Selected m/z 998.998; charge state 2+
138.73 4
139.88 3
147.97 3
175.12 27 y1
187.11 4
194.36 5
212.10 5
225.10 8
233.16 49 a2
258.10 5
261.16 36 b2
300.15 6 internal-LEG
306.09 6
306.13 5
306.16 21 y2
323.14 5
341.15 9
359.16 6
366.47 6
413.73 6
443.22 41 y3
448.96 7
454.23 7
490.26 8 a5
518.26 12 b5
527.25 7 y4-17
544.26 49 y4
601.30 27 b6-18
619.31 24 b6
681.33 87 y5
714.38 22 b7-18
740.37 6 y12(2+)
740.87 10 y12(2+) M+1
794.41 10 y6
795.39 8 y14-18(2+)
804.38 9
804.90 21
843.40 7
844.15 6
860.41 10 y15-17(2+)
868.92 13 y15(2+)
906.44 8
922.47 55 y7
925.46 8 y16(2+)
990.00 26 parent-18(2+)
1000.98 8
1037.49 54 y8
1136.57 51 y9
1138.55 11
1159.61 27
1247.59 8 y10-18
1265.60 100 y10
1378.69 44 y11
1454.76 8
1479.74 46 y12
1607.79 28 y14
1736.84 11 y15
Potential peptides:
1. FLEGATIEVDQIHTHMR (99%)
Formula: C87H137N25O27S | Share of listed intensity explained: 82% | Backbone bonds with an ion: 15 of 16 | Protein match: Transformation/transcription domain-associated protein (TRRAP, Q9Y4A5) | Measured neutral mass: 1995.981 Da

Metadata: The origin of the sample is Homo sapiens. Experimental condition: strain: K562; treatment: none (nuclear proteome); extract: nuclear extract, FASP digest; method: label-free, SAX fractionation; fraction: SAX pH 5. Protease for the digest: trypsin. Ion dissociation was performed by HCD.